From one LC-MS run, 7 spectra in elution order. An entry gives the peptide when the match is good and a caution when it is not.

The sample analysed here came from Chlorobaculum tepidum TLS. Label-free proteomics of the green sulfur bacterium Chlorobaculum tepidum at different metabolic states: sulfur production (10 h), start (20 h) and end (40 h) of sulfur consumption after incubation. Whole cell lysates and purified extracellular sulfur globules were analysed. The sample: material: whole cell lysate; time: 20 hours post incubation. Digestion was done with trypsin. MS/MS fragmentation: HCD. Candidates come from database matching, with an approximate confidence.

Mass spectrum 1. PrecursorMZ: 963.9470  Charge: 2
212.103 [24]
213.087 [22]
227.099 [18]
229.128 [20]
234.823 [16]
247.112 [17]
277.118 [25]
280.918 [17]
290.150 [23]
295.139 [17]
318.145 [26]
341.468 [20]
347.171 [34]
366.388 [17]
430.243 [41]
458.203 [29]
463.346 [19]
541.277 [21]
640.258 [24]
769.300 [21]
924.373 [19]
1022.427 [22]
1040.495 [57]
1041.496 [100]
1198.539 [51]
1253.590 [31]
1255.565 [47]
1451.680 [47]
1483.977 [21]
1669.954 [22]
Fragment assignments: 430.243: y3 +PWK | 1198.539: y10 | 1255.565: y11 +G | 1451.680: y13 +PV | 1253.590: b13 | 541.277: y4-H2O | 295.139: b4-H2O | 458.203: b5-H2O | 212.103: int(GPG) | 318.145: int(PGY) | 640.258: int(PPNDTD)
Suggested sequence: TGPGYPVGPPNDTDEPWK
Confidence: 90%
Modifications: none
Intensity explained: 41%
From protein: Chaperonin, 10 kDa (groES-2, Q8KEW3)
Protein positions: 55-72
Measured neutral mass: 1925.879 Da
Stretches of unproven order: T1-Y5, P6-V7, P9-T13, D14-E15, P16-K18

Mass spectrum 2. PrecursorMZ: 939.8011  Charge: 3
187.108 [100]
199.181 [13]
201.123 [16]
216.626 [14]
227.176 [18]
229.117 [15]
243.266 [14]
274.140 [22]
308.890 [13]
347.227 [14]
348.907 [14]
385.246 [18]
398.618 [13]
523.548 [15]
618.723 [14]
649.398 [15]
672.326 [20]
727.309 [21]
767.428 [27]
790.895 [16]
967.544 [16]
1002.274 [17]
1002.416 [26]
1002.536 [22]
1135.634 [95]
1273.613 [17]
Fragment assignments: 187.108: y2 +PA | 274.140: y3 +S | 227.176: b2 +LI | 1273.613: b11 | 199.181: a2
Suggested sequence: LIEKESLDSEEIDAIVSSETAVANSPA
Confidence: 60%
Measured neutral mass: 2816.381 Da

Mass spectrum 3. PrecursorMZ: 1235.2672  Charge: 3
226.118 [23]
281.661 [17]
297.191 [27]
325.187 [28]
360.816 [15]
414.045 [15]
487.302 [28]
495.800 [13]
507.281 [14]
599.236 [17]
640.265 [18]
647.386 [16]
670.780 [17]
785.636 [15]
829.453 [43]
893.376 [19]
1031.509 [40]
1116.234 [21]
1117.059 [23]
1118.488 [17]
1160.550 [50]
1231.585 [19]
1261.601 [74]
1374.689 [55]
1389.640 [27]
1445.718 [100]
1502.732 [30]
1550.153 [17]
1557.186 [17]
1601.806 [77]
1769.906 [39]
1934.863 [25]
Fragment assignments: 487.302: y4 | 829.453: y7 +IND | 1031.509: y9 +SD | 1160.550: y10 +E | 1261.601: y11 +T | 1374.689: y12 +L | 1445.718: y13 +A | 1769.906: y17 | 893.376: b8 | 1118.488: b11 +GPA | 1231.585: b12 +L | 1389.640: b14 +SA | 1502.732: b15 +I | 1601.806: b16 +V | 226.118: int(GPA) | 325.187: int(PAGV)
Suggested sequence: YFTAGESHGPALSAIVEGM(ox)PAGVALTESDINDQLAR
Confidence: 90%
Modifications: oxidation on M19
Intensity explained: 70%
From protein: Chorismate synthase (aroC, Q8KCI9)
Protein positions: 4-39
Measured neutral mass: 3702.780 Da
Stretches of unproven order: Y1-H8, G9-A11, S13-A14, E17-M19, P20-V23, S28-D29, I30-D32, Q33-R36

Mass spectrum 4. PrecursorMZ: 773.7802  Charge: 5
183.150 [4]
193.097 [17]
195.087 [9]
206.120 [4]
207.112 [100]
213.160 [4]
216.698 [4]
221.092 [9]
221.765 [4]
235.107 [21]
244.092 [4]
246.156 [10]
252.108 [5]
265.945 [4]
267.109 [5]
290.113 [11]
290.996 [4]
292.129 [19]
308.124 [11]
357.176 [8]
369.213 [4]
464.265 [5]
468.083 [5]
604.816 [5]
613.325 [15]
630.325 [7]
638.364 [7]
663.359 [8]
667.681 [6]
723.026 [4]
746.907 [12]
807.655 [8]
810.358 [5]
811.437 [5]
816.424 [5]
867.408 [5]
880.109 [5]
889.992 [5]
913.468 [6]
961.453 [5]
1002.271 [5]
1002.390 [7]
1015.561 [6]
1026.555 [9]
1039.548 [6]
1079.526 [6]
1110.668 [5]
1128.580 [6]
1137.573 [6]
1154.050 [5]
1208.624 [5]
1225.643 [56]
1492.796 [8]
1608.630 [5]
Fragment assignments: 638.364: y6 | 1128.580: y10 | 1225.643: y11 +P | 613.325: y11²⁺ | 1492.796: y14 +PAV | 746.907: y14²⁺ | 811.437: y15²⁺ +E | 667.681: y18³⁺ +LHE | 1137.573: y21²⁺ +GSE | 880.109: y25³⁺ | 235.107: b2 +SF | 292.129: b3 +G | 1208.624: y11-NH3 | 604.816: y11-NH3²⁺ | 207.112: a2 | 193.097: int(GY-CO) | 195.087: int(GH) | 213.160: int(VI) | 221.092: int(GY) | 244.092: int(EN) | 252.108: int(GHG) | 267.109: int(HE) | 290.113: int(GYS-H2O) | 308.124: int(GYS) | 357.176: int(IEN)
Suggested sequence: SFGYSVIENMVGHGIGSELHEEPAVPNYGRPHTGVK
Confidence: 90%
Modifications: none
Intensity explained: 69%
From protein: Methionine aminopeptidase (map, Q8KAJ2)
Protein positions: 165-200
Measured neutral mass: 3863.865 Da
Stretches of unproven order: S1-F2, Y4-V11, G12-I15, G16-E18, L19-E21, P23-V25, N27-R30, P31-K36

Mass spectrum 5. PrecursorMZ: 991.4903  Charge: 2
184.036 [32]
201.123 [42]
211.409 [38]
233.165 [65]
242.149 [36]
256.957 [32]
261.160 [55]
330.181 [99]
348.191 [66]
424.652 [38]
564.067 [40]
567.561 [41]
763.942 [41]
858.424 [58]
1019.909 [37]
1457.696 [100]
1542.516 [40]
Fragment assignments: 858.424: y6 | 261.160: b2 +FL | 348.191: b3 +S | 330.181: b3-H2O | 233.165: a2
Suggested sequence: FLSIFSSNLDEFFM(ox)IR
Confidence: 60%
Measured neutral mass: 1980.966 Da

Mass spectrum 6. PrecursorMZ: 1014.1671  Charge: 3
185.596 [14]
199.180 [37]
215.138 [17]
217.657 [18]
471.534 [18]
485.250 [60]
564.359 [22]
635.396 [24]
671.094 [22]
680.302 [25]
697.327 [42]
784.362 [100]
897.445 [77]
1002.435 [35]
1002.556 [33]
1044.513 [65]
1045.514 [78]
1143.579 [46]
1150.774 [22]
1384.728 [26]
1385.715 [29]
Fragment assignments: 485.250: y3 +YFR | 697.327: y5 +PD | 784.362: y6 +S | 897.445: y7 +I | 1044.513: y8 +F | 1143.579: y9 +V | 1384.728: y12 +GLA | 680.302: y5-NH3 | 199.180: a2 | 215.138: int(TL) | 1045.514: y8 iso1
Suggested sequence: LLQDDASFWNHTLDGLAVFISPDYFR
Confidence: 90%
Modifications: none
Intensity explained: 71%
From protein: Uncharacterized protein (CT2147, Q8KAK9)
Protein positions: 70-95
Measured neutral mass: 3039.479 Da
Stretches of unproven order: L1-D14, G15-A17, P22-D23, Y24-R26

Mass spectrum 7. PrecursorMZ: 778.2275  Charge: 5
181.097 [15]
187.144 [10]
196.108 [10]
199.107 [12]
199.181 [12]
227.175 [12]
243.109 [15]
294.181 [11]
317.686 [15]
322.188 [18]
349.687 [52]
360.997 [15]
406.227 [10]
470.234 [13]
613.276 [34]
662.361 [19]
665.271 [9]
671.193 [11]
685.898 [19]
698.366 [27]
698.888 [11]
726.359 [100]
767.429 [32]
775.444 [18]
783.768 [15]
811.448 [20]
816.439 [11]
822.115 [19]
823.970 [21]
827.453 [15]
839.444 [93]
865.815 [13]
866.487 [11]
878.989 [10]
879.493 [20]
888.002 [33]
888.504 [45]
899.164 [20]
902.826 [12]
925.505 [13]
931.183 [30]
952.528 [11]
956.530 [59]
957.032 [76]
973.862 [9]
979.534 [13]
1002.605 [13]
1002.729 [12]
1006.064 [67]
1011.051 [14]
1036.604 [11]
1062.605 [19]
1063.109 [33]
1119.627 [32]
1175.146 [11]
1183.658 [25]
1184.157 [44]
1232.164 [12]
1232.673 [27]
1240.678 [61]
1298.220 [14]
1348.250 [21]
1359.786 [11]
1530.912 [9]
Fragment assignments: 685.898: y12²⁺ | 767.429: y13²⁺ +Y | 823.970: y14²⁺ +I | 888.002: y15²⁺ +Q | 956.530: y16²⁺ +H | 1006.064: y17²⁺ +V | 1062.605: y18²⁺ +I | 1119.627: y19²⁺ +N | 1183.658: y20²⁺ +Q | 1240.678: y21²⁺ +N | 827.453: y21³⁺ | 931.183: y24³⁺ +PTI | 322.188: b3 +IAH | 613.276: b6 +SM(ox)G | 726.359: b7 +I | 839.444: b8 +I | 952.528: b9 +I | 866.487: y7-NH3 | 878.989: y15-H2O²⁺ | 879.493: y15-NH3²⁺ | 1175.146: y20-NH3²⁺ | 1232.164: y21-NH3²⁺ | 196.108: b4-H2O²⁺ | 662.361: b7-CH4SO | 775.444: b8-CH4SO | 816.439: b16-H2O²⁺ | 979.534: b19-H2O²⁺ | 698.366: a7 | 811.448: a8 | 181.097: int(PT-H2O) | 199.107: int(PT) | 199.181: int(II-CO) | 227.175: int(II) | 243.109: int(NQ) | 470.234: int(INQN) | 888.504: y15²⁺ iso1 | 957.032: y16²⁺ iso1 | 1063.109: y18²⁺ iso1 | 1184.157: y20²⁺ iso1 | 1232.673: y21-NH3²⁺ iso1
Suggested sequence: IAHSM(ox)GIIIGSPTINQNIVHQIYGIFAVLNPLRDR
Confidence: 90%
Modifications: oxidation on M5
Intensity explained: 77%
From protein: Rubredoxin:oxygen oxidoreductase, putative (CT2285, Q8KA83)
Protein positions: 302-336
Measured neutral mass: 3886.101 Da
Stretches of unproven order: I1-H3, S4-G6, G10-S11, P12-I14, G24-R35